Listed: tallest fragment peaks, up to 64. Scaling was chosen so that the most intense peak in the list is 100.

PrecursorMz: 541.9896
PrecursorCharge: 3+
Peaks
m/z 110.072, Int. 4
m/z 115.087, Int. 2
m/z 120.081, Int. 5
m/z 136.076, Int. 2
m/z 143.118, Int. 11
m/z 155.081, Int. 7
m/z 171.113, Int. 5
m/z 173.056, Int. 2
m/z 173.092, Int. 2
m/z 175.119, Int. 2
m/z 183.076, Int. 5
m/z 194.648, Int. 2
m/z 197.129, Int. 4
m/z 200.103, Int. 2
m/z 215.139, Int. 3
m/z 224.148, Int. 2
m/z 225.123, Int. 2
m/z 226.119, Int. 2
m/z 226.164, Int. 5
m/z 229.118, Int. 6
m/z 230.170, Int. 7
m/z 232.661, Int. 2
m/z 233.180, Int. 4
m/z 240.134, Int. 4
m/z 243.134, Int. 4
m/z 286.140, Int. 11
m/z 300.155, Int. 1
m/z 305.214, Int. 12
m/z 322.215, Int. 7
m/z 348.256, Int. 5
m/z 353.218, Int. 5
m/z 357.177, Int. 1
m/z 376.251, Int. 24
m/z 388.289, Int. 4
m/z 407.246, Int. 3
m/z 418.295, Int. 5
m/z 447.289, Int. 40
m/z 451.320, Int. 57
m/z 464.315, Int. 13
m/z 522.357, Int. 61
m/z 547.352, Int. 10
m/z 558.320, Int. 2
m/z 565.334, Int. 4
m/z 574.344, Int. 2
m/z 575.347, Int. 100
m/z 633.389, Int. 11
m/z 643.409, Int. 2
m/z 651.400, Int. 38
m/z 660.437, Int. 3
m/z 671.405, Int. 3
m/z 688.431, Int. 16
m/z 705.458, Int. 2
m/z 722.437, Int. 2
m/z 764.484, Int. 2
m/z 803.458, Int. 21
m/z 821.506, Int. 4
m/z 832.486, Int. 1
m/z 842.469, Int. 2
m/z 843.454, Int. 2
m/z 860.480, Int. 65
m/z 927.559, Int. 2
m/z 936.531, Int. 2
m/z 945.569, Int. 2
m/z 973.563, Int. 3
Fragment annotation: {"b3+": 575.35, "b6+": 860.48, "y2+": 522.36, "y1+": 451.32, "b2+": 447.29, "y3+": 651.40, "b1+": 376.25, "b5+": 803.46, "b4+": 688.43, "whole tag": 305.21, "y3-H2O+": 633.39, "int. LDG": 286.14, "int. GL-CO": 143.12, "a3+": 547.35, "int. LD": 229.12, "y1++": 226.16, "int. GL": 171.11, "a1+": 348.26, "y5+": 821.51, "int. LE": 243.13, "b4-NH3+": 671.41, "b7+": 973.56, "a4+": 660.44, "int. LE-CO": 215.14, "b6-NH3+": 843.45, "y6+": 936.53, "b3-NH3+": 558.32, "a7+": 945.57, "int. AQ": 200.10, "y4+": 764.48, "b6-H2O+": 842.47, "int. LE-H2O": 225.12, "int. DG": 173.06, "int. QLD": 357.18, "int. GLE": 300.16, "a6+": 832.49}
Potential peptides: {"(+304.21)-AAQLDGLEAK(+304.21)": "high, 99%"}
Modified residues: a TMTpro tag on the N-terminus and a TMTpro tag on K10; Formula: C59[13C]14H124N14[15N]4O22; Calculated mass: 1622.9489 Da; Mass error: -1.2 ppm; Backbone bonds with an ion: 9 of 9; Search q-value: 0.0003; Precursor neutral mass: 1622.947 Da

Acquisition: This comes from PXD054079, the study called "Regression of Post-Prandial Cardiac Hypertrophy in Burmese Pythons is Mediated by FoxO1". Organism(s): Python bivittatus. Experimental condition: material: heart ventricle tissue; mixed: pooled feeding timepoints (TMT multiplex). Protein cleavage by trypsin. Source instrument: Q Exactive HF-X. Processing: isotope clusters collapsed and converted to charge 1; other peaks left as measured.